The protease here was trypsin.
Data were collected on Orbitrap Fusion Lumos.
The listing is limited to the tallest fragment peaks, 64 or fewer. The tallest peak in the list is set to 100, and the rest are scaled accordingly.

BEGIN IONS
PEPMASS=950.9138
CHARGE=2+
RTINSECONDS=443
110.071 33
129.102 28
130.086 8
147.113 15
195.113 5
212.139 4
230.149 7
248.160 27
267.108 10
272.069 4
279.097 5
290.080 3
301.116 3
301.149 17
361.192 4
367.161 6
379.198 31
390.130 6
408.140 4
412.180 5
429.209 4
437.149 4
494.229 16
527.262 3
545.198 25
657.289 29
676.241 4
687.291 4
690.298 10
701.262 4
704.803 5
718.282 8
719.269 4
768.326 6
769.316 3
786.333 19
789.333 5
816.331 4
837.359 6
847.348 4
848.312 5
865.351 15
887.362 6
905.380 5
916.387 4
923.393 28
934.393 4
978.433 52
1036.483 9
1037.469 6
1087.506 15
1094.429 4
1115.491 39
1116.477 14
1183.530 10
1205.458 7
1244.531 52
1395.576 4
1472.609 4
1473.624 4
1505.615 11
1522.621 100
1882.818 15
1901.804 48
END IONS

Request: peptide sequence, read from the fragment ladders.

Precursor neutral mass is 1899.813 Da (m/z 950.9138, charge state 2+).

y ladder, read from the C-terminal end, beginning with water plus a proton (19.018):
y1 147.113: +128.095 = K
y2 248.160: +101.047 = T
y3 379.198: +131.038 = M
y4 494.229: +115.031 = D
y5 657.289: +163.060 = Y
y6 786.333: +129.044 = E
y7 923.393: +137.060 = H
y8 1036.483: +113.090 = L/I
y(n) 1472.609: +436.126 = an unassigned stretch
Taking the last y ion from MH+ leaves 428.21 = an unassigned stretch

b ladder (N-terminus first), start = proton (1.007):
b(n) 301.149: +300.142 = possibly H + Y, or N + W
b(n) 429.209: +128.060 = Q
b(n) 718.282: +289.073 = possibly C(+57.02) + E
b(n) 865.351: +147.069 = F
b(n) 978.433: +113.082 = L/I
b(n) 1115.491: +137.058 = H
b(n) 1244.531: +129.040 = E
b(n) 1522.621: +278.090 = possibly D + Y, or F + M, or M + M(+15.99)
Remaining mass between the last b ion and MH+ - H2O: 360.19 = an unassigned stretch

These steps get as far as <gap 300.142>Q<gap 289.073>FLHEYDMTK, leaving the gaps open. Each L may be isoleucine.

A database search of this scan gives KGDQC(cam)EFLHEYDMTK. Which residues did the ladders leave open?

KGD accounts for the 300.142 gap (calc. 300.143).
C(cam)E accounts for the 289.073 gap (calc. 289.073).
The peptide's calculated mass is 1899.813 Da.

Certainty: 99%
Assigned peaks:
  110.071 imm. H
  129.102 y1-H2O
  130.086 y1-NH3
  147.113 y1
  230.149 y2-H2O
  248.160 y2
  267.108 internal HE
  272.069 internal C(cam)E-H2O
  279.097 internal YD
  290.080 internal C(cam)E
  301.116 internal GDQ
  301.149 b3
  361.192 y3-H2O
  379.198 y3
  390.130 internal EYD-H2O
  408.140 internal EYD
  412.180 b4-NH3
  429.209 b4
  437.149 internal C(cam)EF
  494.229 y4
  527.262 internal EFLH
  545.198 internal HEYD
  657.289 y5
  701.262 b6-NH3
  718.282 b6
  768.326 y6-H2O
  786.333 y6
  837.359 a7
  847.348 b7-H2O
  848.312 b7-NH3
  865.351 b7
  905.380 y7-H2O
  923.393 y7
  978.433 b8
  1036.483 y8
  1115.491 b9
  1183.530 y9
  1244.531 b10
  1472.609 y11
  1473.624 y11 isotope
  1505.615 b12-NH3
  1522.621 b12